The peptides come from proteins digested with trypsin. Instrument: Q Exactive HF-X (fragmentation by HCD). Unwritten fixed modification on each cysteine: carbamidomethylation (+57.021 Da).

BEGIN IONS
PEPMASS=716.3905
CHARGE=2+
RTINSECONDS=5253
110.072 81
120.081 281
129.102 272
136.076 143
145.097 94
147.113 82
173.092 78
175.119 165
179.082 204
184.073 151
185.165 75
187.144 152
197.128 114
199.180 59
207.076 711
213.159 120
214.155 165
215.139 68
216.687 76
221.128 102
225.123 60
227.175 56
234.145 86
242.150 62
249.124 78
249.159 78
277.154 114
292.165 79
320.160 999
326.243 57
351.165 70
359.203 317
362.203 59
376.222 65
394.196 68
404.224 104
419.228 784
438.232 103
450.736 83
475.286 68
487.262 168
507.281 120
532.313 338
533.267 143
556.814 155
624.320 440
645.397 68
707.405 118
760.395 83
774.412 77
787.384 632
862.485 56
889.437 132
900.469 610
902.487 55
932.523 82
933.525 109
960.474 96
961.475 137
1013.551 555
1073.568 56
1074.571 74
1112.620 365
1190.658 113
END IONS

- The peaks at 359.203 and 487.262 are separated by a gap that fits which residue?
  The interval measures 128.059 and matches glutamine (Q), residue mass 128.059.

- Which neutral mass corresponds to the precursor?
  The calculation (m/z − 1.00728) × 2 returns 1430.766 Da.

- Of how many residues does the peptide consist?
  Residues: 11.

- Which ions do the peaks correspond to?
  175.12 = y1 +R, 359.20 = y3 +PS, 487.26 = y4 +Q, 624.32 = y5 +H, 787.38 = y6 +Y, 394.20 = y6^2, 900.47 = y7 +L, 450.74 = y7^2, 1013.55 = y8 +L, 507.28 = y8^2, 1112.62 = y9 +V, 556.81 = y9^2, 207.08 = b1 +[+43.0058]-Y, 320.16 = b2 +I, 419.23 = b3 +V, 532.31 = b4 +L, 645.40 = b5 +L, 1073.57 = b8 +YHQ, 179.08 = a1, 292.17 = a2, 185.17 = internal IV-CO, 199.18 = internal LL-CO, 213.16 = internal IV, 227.18 = internal LL, 249.16 = internal LY-CO, 277.15 = internal LY, 326.24 = internal IVL, 110.07 = imm H, 136.08 = imm Y, 1074.57 = b8 isotope

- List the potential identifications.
  [+43.0058]-YIVLLYHQPSR
ID confidence: probable
Lower-ranked matches: none found

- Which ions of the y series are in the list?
  y1, y3, y4, y5, y6, y7, y8 and y9.

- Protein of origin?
  Pre-mrna branch site protein p14 (A0A0F7SJC5), residues 75 to 85.

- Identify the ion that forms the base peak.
  Ion b2 is the peak at m/z 320.160: the first 2 residues (YI), charge 1+.